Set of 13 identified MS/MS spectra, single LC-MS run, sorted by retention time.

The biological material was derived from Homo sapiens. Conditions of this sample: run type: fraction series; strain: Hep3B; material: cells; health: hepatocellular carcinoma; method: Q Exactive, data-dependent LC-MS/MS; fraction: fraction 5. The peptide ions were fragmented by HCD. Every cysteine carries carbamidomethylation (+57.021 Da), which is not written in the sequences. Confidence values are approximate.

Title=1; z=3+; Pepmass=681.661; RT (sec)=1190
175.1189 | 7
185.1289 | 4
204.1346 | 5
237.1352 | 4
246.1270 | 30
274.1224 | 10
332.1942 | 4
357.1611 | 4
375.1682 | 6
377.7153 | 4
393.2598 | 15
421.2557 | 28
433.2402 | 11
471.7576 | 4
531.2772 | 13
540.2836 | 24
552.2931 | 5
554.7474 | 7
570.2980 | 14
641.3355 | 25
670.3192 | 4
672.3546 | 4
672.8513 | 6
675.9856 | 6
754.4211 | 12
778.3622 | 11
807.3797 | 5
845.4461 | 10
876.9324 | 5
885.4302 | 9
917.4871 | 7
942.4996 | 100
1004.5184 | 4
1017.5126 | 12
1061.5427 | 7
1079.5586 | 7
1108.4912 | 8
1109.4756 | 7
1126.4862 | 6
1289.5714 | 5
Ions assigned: 204.13 = y2; 332.19 = y3; 433.24 = y4; 570.30 = y5; 641.34 = y6; 754.42 = y7; 377.72 = y7++; 917.49 = y8; 1004.52 = y9; 1061.54 = y10; 531.28 = y10++; 778.36 = y14++; 885.43 = y16++; 274.12 = b2; 375.17 = b3; 1126.49 = b10; 1289.57 = b11; 552.29 = y5-H2O; 876.93 = y16-NH3++; 357.16 = b3-H2O; 1108.49 = b10-H2O; 1109.48 = b10-NH3; 554.75 = b10-H2O++; 246.13 = a2; 675.99 = parent-NH3+++; 185.13 = int LA
Putative IDs:
* CLTLHNNEGSYLAHTQGK (confidence 99%)
Modified residues: only the fixed ones; Bond coverage: 12 of 17

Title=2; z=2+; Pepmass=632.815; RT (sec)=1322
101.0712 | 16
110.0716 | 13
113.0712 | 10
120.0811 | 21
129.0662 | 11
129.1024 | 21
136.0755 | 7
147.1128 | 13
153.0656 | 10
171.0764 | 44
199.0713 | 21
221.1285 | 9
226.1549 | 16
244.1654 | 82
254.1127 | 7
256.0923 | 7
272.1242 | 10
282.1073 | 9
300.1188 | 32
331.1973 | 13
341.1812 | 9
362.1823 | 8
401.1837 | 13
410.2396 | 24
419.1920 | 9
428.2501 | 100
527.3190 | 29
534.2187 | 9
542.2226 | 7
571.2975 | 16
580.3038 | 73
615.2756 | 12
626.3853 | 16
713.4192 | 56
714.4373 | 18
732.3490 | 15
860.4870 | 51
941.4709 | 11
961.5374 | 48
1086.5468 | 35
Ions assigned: 147.11 = y1; 244.17 = y2; 331.20 = y3; 428.25 = y4; 527.32 = y5; 626.39 = y6; 713.42 = y7; 860.49 = y8; 961.54 = y9; 129.10 = y1-H2O; 226.15 = y2-H2O; 410.24 = y4-H2O; 120.08 = F immonium
Putative IDs:
* [Acetyl]-M[Oxidation]NTFSVVPSPK (confidence 99%)
Modified residues: acetylation on the N-terminus and oxidation on M1; Bond coverage: 9 of 10

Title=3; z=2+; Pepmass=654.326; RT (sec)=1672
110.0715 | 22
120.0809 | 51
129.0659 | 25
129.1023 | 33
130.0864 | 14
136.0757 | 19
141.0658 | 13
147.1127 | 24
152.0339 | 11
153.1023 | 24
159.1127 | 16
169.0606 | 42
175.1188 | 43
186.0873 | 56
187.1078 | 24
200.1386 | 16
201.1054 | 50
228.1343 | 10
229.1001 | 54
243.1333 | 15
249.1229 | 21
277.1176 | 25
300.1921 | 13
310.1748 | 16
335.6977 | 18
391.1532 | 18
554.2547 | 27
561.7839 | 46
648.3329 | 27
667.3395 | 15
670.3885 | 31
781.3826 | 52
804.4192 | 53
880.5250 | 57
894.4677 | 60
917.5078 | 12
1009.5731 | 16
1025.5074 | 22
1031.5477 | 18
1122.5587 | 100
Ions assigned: 175.12 = y1; 554.25 = y4; 667.34 = y5; 781.38 = y6; 894.47 = y7; 1025.51 = y8; 1122.56 = y9; 561.78 = y9++; 186.09 = b2; 169.06 = b2-NH3; 136.08 = Y immonium
Putative IDs:
* GQPMINLYTDR (confidence 99%)
Modified residues: none; Bond coverage: 7 of 10

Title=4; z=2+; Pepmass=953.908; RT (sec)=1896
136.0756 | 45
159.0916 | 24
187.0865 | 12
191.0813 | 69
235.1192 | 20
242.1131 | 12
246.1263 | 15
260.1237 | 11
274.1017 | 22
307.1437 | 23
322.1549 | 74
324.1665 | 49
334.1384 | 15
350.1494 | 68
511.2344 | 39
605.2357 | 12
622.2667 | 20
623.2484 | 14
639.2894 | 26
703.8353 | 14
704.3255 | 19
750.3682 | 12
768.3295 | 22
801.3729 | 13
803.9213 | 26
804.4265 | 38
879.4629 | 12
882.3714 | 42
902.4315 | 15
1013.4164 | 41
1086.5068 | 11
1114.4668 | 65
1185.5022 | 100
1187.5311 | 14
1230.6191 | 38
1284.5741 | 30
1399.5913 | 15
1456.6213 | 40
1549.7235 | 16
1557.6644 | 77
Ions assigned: 307.14 = y2; 511.23 = y4; 639.29 = y5; 768.33 = y6; 882.37 = y7; 1013.42 = y8; 1114.47 = y9; 1185.50 = y10; 1284.57 = y11; 1399.59 = y12; 1456.62 = y13; 1557.66 = y14; 350.15 = b2; 623.25 = b5; 622.27 = y5-NH3; 605.24 = b5-H2O; 322.15 = a2; 274.10 = int TGD; 136.08 = Y immonium; 159.09 = W immonium
Putative IDs:
* YWTGDVATMNEQGFCK (confidence 99%)
Modified residues: only the fixed ones; Bond coverage: 12 of 15

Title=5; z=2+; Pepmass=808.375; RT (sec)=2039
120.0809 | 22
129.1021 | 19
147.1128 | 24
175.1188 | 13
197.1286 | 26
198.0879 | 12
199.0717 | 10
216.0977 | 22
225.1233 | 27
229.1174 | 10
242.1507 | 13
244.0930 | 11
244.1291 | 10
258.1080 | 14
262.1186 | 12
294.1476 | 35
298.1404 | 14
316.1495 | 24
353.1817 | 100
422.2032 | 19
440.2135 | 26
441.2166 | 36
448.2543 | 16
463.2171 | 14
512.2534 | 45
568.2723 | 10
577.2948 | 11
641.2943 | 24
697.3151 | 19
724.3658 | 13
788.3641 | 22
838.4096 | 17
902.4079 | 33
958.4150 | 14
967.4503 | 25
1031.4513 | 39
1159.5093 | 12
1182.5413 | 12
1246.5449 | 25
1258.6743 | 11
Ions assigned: 147.11 = y1; 294.15 = y2; 441.22 = y3; 512.25 = y4; 641.29 = y5; 788.36 = y6; 902.41 = y7; 1031.45 = y8; 1159.51 = y9; 1246.54 = y10; 242.15 = b2; 129.10 = y1-H2O; 448.25 = y4-CH4SO; 577.29 = y5-CH4SO; 724.37 = y6-CH4SO; 838.41 = y7-CH4SO; 967.45 = y8-CH4SO; 1182.54 = y10-CH4SO; 225.12 = b2-NH3; 353.18 = b3-NH3; 440.21 = b4-NH3; 568.27 = b5-NH3; 697.32 = b6-NH3; 198.09 = int QS-H2O; 216.10 = int QS; 244.09 = int EN; 258.11 = int QE; 262.12 = int NF; 120.08 = F immonium
Putative IDs:
* QLQSQENFEAFM[Oxidation]K (confidence 99%)
Modified residues: oxidation on M12; Bond coverage: 11 of 12

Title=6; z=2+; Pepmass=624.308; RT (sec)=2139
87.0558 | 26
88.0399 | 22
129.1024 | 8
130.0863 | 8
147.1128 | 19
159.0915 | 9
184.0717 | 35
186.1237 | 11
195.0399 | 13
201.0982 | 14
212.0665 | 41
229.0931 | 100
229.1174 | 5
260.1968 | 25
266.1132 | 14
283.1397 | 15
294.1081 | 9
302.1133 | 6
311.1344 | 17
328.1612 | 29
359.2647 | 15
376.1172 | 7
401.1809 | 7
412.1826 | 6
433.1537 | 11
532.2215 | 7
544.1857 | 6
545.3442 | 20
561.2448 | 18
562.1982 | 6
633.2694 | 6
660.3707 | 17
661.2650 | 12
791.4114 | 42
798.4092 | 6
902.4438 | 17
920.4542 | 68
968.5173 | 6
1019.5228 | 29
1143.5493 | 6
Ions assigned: 147.11 = y1; 260.20 = y2; 359.26 = y3; 545.34 = y4; 660.37 = y5; 791.41 = y6; 920.45 = y7; 1019.52 = y8; 229.09 = b2; 328.16 = b3; 129.10 = y1-H2O; 130.09 = y1-NH3; 902.44 = y7-H2O; 212.07 = b2-NH3; 311.13 = b3-NH3; 87.06 = a1; 201.10 = a2; 229.12 = int VE; 302.11 = int DW; 376.12 = int EMD; 401.18 = int DWV; 433.15 = int MDW; 532.22 = int MDWV; 562.20 = int EMDW; 88.04 = D immonium; 159.09 = W immonium
Putative IDs:
* NNVEMDWVLK (confidence 99%)
Modified residues: none; Bond coverage: 8 of 9

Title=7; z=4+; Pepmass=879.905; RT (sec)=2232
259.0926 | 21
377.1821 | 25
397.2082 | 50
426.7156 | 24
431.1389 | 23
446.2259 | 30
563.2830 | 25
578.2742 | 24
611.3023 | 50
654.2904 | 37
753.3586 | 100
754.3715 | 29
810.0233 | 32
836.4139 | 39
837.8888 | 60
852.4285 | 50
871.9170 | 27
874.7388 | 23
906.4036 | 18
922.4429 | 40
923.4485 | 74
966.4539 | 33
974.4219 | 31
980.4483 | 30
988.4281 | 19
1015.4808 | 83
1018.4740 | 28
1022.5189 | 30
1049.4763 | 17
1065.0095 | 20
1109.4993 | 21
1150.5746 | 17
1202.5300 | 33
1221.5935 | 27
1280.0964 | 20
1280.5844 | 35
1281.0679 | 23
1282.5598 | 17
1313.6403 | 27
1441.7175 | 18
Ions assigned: 836.41 = y7; 923.45 = y8; 1022.52 = y9; 1150.57 = y10; 1313.64 = y11; 871.92 = y15++; 922.44 = y16++; 1015.48 = y17++; 1065.01 = y18++; 753.36 = y19+++; 1280.10 = y22++; 431.14 = int GDEE
Putative IDs:
* [Acetyl]-M[Oxidation]EAIPCVVGDEEVWTSDVQYQVSPFNHGHK (confidence 90%)
Modified residues: acetylation on the N-terminus and oxidation on M1; Bond coverage: 11 of 29

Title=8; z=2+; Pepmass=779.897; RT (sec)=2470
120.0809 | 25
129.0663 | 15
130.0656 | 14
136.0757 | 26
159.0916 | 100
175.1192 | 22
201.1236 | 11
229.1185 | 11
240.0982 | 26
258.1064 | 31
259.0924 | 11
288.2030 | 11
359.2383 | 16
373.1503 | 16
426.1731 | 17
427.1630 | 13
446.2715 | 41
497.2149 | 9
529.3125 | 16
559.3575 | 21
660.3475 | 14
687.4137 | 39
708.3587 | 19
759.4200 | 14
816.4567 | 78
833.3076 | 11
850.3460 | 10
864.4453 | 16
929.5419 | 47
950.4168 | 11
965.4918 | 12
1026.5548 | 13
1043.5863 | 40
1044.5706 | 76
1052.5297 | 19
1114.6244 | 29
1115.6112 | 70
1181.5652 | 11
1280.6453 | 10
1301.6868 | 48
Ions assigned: 175.12 = y1; 288.20 = y2; 359.24 = y3; 446.27 = y4; 559.36 = y5; 687.41 = y6; 816.46 = y7; 929.54 = y8; 1044.57 = y9; 1115.61 = y10; 1301.69 = y11; 258.11 = b2; 1026.55 = y9-H2O; 240.10 = b2-H2O; 426.17 = b3-H2O; 427.16 = b3-NH3; 497.21 = b4-H2O; 201.12 = int LS; 229.12 = int N[Deamidated]L; 373.15 = int WAN[Deamidated]; 159.09 = W immonium
Putative IDs:
* EQWAN[Deamidated]LEQLSAIR (confidence 99%)
Modified residues: deamidation on N5; Bond coverage: 11 of 12

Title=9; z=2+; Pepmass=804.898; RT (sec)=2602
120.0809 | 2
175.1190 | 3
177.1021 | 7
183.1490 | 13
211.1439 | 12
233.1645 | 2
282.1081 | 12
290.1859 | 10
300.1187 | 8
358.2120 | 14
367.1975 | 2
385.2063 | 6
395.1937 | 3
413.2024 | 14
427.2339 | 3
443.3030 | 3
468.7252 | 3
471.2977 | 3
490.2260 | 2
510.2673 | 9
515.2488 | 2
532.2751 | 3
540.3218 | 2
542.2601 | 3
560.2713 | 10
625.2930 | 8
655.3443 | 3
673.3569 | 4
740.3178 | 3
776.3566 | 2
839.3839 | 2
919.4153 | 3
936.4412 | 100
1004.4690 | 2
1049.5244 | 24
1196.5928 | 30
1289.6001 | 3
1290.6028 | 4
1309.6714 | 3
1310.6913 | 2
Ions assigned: 175.12 = y1; 510.27 = y4; 625.29 = y5; 740.32 = y6; 839.38 = y7; 936.44 = y8; 468.73 = y8++; 1049.52 = y9; 1196.59 = y10; 1309.67 = y11; 655.34 = y11++; 300.12 = b3; 413.20 = b4; 560.27 = b5; 673.36 = b6; 919.42 = y8-NH3; 282.11 = b3-H2O; 395.19 = b4-H2O; 542.26 = b5-H2O; 385.21 = a4; 532.28 = a5; 183.15 = int PI-CO; 211.14 = int PI; 358.21 = int PIF; 471.30 = int PIFL; 120.08 = F immonium
Putative IDs:
* DSPIFLPVDDTSFR (confidence 99%)
Modified residues: none; Bond coverage: 9 of 13

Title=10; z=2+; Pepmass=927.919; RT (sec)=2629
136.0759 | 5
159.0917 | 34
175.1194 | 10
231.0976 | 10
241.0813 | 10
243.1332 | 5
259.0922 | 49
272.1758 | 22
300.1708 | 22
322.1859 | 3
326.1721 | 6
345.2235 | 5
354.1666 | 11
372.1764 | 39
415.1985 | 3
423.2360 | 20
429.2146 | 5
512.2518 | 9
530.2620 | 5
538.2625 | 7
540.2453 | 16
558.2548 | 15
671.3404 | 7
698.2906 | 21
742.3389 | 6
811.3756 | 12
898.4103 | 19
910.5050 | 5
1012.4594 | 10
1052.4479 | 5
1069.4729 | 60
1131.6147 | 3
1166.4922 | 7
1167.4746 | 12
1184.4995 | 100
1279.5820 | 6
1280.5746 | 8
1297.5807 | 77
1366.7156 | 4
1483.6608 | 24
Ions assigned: 175.12 = y1; 322.19 = y2; 423.24 = y3; 538.26 = y4; 698.29 = y5; 811.38 = y6; 898.41 = y7; 1012.46 = y8; 1069.47 = y9; 1184.50 = y10; 1297.58 = y11; 1483.66 = y12; 742.34 = y12++; 259.09 = b2; 372.18 = b3; 558.25 = b4; 671.34 = b5; 1052.45 = y9-NH3; 1166.49 = y10-H2O; 1167.47 = y10-NH3; 1279.58 = y11-H2O; 241.08 = b2-H2O; 354.17 = b3-H2O; 540.25 = b4-H2O; 231.10 = a2; 530.26 = a4; 243.13 = int EL; 272.18 = int LW-CO; 300.17 = int LW; 415.20 = int WLD; 429.21 = int ELW; 159.09 = W immonium; 1280.57 = y11-H2O M+1
Putative IDs:
* EELWLDGNSLCDTFR (confidence 99%)
Modified residues: only the fixed ones; Bond coverage: 13 of 14

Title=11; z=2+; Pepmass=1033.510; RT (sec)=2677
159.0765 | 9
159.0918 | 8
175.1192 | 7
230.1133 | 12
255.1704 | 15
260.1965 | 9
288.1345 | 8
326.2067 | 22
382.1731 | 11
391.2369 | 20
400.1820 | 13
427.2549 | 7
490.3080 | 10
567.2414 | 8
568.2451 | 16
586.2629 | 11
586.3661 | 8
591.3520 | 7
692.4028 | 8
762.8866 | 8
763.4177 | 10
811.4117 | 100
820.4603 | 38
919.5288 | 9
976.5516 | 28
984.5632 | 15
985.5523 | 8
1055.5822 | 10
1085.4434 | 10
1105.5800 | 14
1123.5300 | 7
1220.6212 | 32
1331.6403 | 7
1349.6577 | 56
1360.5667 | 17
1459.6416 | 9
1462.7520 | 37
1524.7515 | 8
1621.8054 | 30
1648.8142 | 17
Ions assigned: 260.20 = y2; 391.24 = y3; 490.31 = y4; 591.35 = y5; 692.40 = y6; 820.46 = y8; 919.53 = y9; 976.55 = y10; 1105.58 = y11; 1220.62 = y12; 1349.66 = y13; 1462.75 = y14; 1648.81 = y15; 159.08 = b2; 230.11 = b3; 1331.64 = y13-H2O; 400.18 = b5-H2O; 586.26 = b6-H2O; 288.13 = int TW; 159.09 = W immonium
Putative IDs:
* SAASTWLEDEGVGATTVMLK (confidence 99%)
Modified residues: none; Bond coverage: 15 of 19

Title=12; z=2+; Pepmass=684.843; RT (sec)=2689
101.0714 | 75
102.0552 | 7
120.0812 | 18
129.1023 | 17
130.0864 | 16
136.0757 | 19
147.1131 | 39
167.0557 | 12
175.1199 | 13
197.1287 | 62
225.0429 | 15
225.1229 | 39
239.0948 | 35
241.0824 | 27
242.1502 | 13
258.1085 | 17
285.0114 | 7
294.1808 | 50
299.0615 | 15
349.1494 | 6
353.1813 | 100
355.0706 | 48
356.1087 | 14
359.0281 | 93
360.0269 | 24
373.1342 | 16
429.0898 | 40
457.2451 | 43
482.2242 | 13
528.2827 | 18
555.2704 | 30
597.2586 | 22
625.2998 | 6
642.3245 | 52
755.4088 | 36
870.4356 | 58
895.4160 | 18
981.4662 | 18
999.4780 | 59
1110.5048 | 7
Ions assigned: 147.11 = y1; 294.18 = y2; 457.25 = y3; 528.28 = y4; 642.32 = y5; 755.41 = y6; 870.44 = y7; 999.48 = y8; 242.15 = b2; 129.10 = y1-H2O; 130.09 = y1-NH3; 625.30 = y5-NH3; 981.47 = y8-H2O; 1110.50 = y9-NH3; 555.27 = y9-H2O++; 225.12 = b2-NH3; 353.18 = b3-NH3; 482.22 = b4-NH3; 895.42 = b8-NH3; 101.07 = a1; 258.11 = int QE; 349.15 = int NAY; 373.13 = int QED; 102.06 = E immonium; 120.08 = F immonium; 136.08 = Y immonium
Putative IDs:
* QLQEDINAYFK (confidence 99%)
Modified residues: none; Bond coverage: 9 of 10

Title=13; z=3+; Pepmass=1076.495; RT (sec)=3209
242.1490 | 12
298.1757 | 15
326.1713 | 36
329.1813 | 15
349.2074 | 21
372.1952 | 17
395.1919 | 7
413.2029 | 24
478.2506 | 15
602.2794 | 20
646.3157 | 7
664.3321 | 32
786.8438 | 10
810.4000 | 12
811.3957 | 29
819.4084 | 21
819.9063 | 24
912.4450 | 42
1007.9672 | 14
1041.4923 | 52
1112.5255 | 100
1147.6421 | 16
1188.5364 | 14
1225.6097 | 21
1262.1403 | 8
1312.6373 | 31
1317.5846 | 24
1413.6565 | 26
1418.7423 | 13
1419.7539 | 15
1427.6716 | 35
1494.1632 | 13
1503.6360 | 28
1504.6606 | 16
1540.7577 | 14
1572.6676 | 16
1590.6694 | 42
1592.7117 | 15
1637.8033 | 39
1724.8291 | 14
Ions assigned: 349.21 = y3; 478.25 = y4; 664.33 = y5; 811.40 = y6; 912.45 = y7; 1041.49 = y8; 1112.53 = y9; 1225.61 = y10; 1312.64 = y11; 1427.67 = y12; 1540.76 = y13; 1637.80 = y14; 819.41 = y14++; 1724.83 = y15; 242.15 = b3; 329.18 = b4; 1188.54 = b12; 1317.58 = b13; 1503.64 = b15; 1590.67 = b16; 646.32 = y5-H2O; 810.40 = y14-H2O++; 1572.67 = b16-H2O; 786.84 = b16-H2O++; 298.18 = int SPL; 326.17 = int PLD; 413.20 = int SPLD; 819.91 = y14++ M+1
Putative IDs:
* GAISTDAEGKEEEGESPLDSLAETFWETTK (confidence 99%)
Modified residues: none; Bond coverage: 17 of 29